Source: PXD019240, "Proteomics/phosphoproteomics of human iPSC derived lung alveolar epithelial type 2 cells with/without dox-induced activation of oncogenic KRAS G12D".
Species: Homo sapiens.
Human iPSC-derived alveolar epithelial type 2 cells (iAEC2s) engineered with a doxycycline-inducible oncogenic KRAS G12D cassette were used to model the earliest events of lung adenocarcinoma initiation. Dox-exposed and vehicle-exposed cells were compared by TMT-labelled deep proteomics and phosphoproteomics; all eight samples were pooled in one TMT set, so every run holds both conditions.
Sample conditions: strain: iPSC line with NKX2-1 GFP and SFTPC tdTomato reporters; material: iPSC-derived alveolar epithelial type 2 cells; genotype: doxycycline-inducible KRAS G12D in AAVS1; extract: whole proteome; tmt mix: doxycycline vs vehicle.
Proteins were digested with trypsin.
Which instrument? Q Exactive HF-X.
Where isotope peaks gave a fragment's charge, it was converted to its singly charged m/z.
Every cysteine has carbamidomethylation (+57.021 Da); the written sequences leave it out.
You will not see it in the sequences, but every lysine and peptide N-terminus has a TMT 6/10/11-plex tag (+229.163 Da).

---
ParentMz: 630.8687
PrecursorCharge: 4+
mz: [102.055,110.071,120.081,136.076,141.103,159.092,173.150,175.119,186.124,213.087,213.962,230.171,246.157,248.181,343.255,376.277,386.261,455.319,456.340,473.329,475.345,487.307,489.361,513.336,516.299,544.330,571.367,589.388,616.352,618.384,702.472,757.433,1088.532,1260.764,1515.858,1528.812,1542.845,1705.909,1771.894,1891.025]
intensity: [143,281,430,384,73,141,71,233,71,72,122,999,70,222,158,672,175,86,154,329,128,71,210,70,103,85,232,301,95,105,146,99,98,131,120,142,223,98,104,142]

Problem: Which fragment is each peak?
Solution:
  376.28 y(1)
  475.35 y(2)
  589.39 y(3)
  702.47 y(4)
  343.26 b(1)
  456.34 b(2)
  571.37 b(3)
  757.43 b(5)
  1088.53 b(8)
  1542.85 b(10)
  1705.91 b(11)
  618.38 int PKY
  102.06 immonium E
  136.08 immonium Y
  230.17 cleaved tag

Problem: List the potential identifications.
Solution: IIN[Deamidated]ADSEDPKYIINVK (prob. 99%)

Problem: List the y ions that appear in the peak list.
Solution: y1, y2, y3 and y4.

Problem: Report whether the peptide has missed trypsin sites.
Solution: 1 left uncut: after K10.